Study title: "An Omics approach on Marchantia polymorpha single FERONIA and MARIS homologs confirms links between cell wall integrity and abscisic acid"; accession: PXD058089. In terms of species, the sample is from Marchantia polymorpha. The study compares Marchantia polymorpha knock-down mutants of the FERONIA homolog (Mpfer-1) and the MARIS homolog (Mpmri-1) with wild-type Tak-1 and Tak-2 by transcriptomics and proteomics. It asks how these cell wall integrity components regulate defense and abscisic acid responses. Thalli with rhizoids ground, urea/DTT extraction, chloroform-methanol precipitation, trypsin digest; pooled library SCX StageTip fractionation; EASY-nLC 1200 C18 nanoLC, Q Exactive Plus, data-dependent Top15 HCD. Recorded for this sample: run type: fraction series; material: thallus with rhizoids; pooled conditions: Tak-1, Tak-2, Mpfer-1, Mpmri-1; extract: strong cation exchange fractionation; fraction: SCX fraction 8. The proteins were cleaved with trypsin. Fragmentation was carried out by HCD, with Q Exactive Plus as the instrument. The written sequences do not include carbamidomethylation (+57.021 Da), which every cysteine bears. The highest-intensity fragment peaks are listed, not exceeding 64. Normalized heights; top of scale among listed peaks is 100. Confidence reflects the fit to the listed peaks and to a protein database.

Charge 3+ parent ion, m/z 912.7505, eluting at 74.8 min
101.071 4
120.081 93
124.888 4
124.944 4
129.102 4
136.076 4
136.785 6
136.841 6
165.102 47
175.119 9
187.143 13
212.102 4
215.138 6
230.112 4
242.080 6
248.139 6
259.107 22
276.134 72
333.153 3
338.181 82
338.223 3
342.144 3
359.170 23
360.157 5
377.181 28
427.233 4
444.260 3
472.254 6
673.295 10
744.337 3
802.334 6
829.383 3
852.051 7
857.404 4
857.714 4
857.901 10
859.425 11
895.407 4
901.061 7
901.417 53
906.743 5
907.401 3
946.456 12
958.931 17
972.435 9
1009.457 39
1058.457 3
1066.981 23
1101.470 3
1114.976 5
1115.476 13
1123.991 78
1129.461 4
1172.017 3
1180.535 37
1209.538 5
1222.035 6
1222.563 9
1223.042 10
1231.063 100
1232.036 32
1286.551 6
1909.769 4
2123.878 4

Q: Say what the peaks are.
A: 175.119 = y1 +R, 338.181 = y2 +Y, 673.295 = y5 +YGD, 802.334 = y6 +E, 972.435 = y8 +GI, 1101.470 = y9 +E, 744.337 = y12^2+ +TRE, 829.383 = y14^2+ +GL, 857.901 = y15^2+ +G, 901.417 = y16^2+ +S, 958.931 = y17^2+ +D, 1009.457 = y18^2+ +T, 1066.981 = y19^2+ +D, 1123.991 = y20^2+ +N, 1180.535 = y21^2+ +I, 1231.063 = y22^2+ +T, 276.134 = b2 +FQ, 377.181 = b3 +T, 1058.457 = y19-NH3^2+, 1114.976 = y20-H2O^2+, 1115.476 = y20-NH3^2+, 1172.017 = y21-NH3^2+, 259.107 = b2-NH3, 359.170 = b3-H2O, 360.157 = b3-NH3, 472.254 = b4-H2O, 248.139 = a2, 906.743 = p-H2O^3+, 187.143 = int. TI-CO, 212.102 = int. QT-H2O, 215.138 = int. TI, 230.112 = int. QT, 101.071 = Imm-Q, 120.081 = Imm-F, 136.076 = Imm-Y

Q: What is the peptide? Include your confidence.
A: FQTINDTDSGGLTREEGIEYGDYR, probability 99%

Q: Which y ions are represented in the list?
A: y1, y2, y5, y6, y8, y9, y12, y14, y15, y16, y17, y18, y19, y20, y21 and y22.

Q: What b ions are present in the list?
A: b2 and b3.

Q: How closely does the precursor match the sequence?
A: The m/z calculates to 912.7510, so the error is -0.5 ppm.